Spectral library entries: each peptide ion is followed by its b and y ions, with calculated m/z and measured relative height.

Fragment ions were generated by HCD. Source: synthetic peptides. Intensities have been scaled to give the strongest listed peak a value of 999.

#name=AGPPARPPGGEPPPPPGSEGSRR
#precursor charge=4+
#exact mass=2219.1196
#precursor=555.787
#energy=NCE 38
129.066 <50> b2;
175.119 <323> y1;
226.119 <154> b3;
238.140 <99> y4 2+;
347.181 <130> y10 3+;
379.532 <170> y11 3+;
411.883 <178> y12 3+;
423.215 <183> y8 2+;
471.741 <394> y9 2+;
494.254 <129> b11 2+;
520.268 <999> y10 2+;
542.780 <95> b12 2+;
568.794 <419> y11 2+;
604.316 <79> y5;
617.320 <619> y12 2+;
647.362 <483> b7;
665.677 <264> y20 3+;
738.863 <175> y15 2+;
787.390 <178> y16 2+;
845.422 <207> y8;
858.458 <111> b10;
942.475 <253> y9;
987.501 <293> b11

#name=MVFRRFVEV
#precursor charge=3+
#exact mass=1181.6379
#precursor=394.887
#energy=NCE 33
118.086 <263> y1;
231.116 <78> b2;
345.697 <385> b5 2+;
346.197 <164> y3;
403.238 <70> y6 2+;
419.231 <199> b6 2+;
468.765 <176> b7 2+;
476.772 <999> y7 2+;
526.306 <686> y8 2+;
533.287 <233> b8 2+;
534.286 <31> b4;
690.387 <83> b5;
837.455 <26> b6;
936.524 <65> b7

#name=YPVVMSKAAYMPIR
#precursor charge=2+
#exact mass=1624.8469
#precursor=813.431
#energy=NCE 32
175.119 <333> y1;
261.123 <487> b2;
360.192 <346> b3;
750.397 <239> y6;
821.434 <556> y7;
1036.561 <556> y9;
1167.601 <999> y10;
1266.670 <521> y11;
1365.738 <256> y12

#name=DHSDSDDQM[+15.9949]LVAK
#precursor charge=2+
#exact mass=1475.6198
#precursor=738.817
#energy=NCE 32
147.113 <113> y1;
218.150 <259> y2;
253.093 <999> b2;
317.218 <109> y3;
340.125 <137> b3;
386.623 <14> b7 2+;
430.302 <66> y4;
450.652 <44> b8 2+;
455.152 <79> b4;
524.170 <245> b9 2+;
542.184 <26> b5;
577.338 <22> y5;
580.712 <18> b10 2+;
657.211 <58> b6;
681.304 <76> y12 2+;
705.396 <44> y6;
772.238 <57> b7;
820.423 <33> y7;
900.297 <111> b8;
935.450 <22> y8;
1022.482 <75> y9;
1047.332 <140> b9;
1137.509 <84> y10;
1224.541 <227> y11;
1259.484 <37> b11;
1330.522 <19> b12

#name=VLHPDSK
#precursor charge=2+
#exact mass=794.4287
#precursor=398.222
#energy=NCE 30
147.113 <32> y1;
213.160 <351> b2;
348.687 <45> y6 2+;
583.283 <999> y5;
696.367 <458> y6

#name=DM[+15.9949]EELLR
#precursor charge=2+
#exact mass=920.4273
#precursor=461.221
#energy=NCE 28
175.119 <170> y1;
263.070 <238> b2;
288.203 <145> y2;
392.112 <59> b3;
401.287 <229> y3;
403.707 <73> y6 2+;
521.155 <41> b4;
530.330 <412> y4;
634.239 <9> b5;
659.372 <999> y5

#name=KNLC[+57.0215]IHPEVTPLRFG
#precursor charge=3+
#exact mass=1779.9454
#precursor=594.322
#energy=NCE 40
223.108 <51> y2;
243.145 <85> b2;
295.176 <47> y5 2+;
356.229 <59> b3;
379.209 <65> y3;
383.705 <38> b6 2+;
432.231 <12> b7 2+;
492.293 <46> y4;
496.753 <46> b8 2+;
508.282 <66> y9 2+;
516.260 <57> b4;
576.812 <72> y10 2+;
589.346 <527> y5;
596.811 <9> b10 2+;
629.344 <87> b5;
690.393 <319> y6;
713.369 <26> y12 2+;
766.403 <105> b6;
769.911 <22> y13 2+;
789.462 <445> y7;
826.932 <19> y14 2+;
918.504 <244> y8;
1015.557 <999> y9;
1091.567 <6> b9;
1152.616 <137> y10;
1265.700 <22> y11

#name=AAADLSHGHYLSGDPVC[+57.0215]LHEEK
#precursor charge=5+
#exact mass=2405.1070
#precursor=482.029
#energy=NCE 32
143.081 <455> b2;
147.113 <244> y1;
214.119 <27> b3;
271.632 <32> y4 2+;
276.155 <103> y2;
337.836 <81> y8 3+;
395.185 <52> y10 3+;
405.198 <144> y3;
408.189 <118> y6 2+;
430.704 <94> b9 2+;
457.724 <41> y7 2+;
498.232 <95> b15 3+;
506.250 <999> y8 2+;
512.236 <68> b10 2+;
542.257 <389> y4;
563.763 <52> y9 2+;
592.274 <161> y10 2+;
626.625 <38> y16 3+;
635.790 <195> y11 2+;
655.341 <280> y5;
655.635 <30> y17 3+;
698.318 <79> b14 2+;
723.342 <36> b8;
815.372 <791> y6;
842.393 <30> y14 2+;
860.401 <70> b9;
914.440 <174> y7;
1011.493 <345> y8;
1183.541 <78> y10;
1270.573 <65> y11